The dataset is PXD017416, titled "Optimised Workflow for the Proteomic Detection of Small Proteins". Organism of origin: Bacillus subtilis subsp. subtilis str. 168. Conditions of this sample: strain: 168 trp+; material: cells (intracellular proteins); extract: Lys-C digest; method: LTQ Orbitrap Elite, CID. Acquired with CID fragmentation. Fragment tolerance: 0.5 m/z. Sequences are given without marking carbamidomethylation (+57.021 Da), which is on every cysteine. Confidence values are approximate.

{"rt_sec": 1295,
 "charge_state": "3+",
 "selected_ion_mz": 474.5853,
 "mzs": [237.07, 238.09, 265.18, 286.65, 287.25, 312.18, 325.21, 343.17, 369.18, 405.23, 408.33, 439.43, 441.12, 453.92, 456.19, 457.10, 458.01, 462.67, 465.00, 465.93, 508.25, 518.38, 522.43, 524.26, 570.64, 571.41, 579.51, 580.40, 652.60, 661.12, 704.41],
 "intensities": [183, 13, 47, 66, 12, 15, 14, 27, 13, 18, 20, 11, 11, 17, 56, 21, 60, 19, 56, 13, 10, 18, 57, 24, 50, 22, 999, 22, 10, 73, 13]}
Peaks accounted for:
- 286.65: y5 2+
- 458.01: y8 2+ +VQD
- 522.43: y9 2+ +E
- 579.51: y10 2+ +N
- 661.12: y11 2+ +Y
- 265.18: b2 +TY
- 456.19: y4-NH3
- 237.07: a2 or y4 2+
- 457.10: y4-NH3 isotope
First choice: TYNEVQDVRIGK (0.99)
Monoisotopic mass: 1420.7310 Da
Share of listed intensity explained: 78%
Source protein: Phosphoribosylformylglycinamidine synthase subunit PurS (purS, P12049)
Location: 30-41
Species: Bacillus subtilis
Observed mass: 1420.734 Da
Cleavage: one end was not made by the enzyme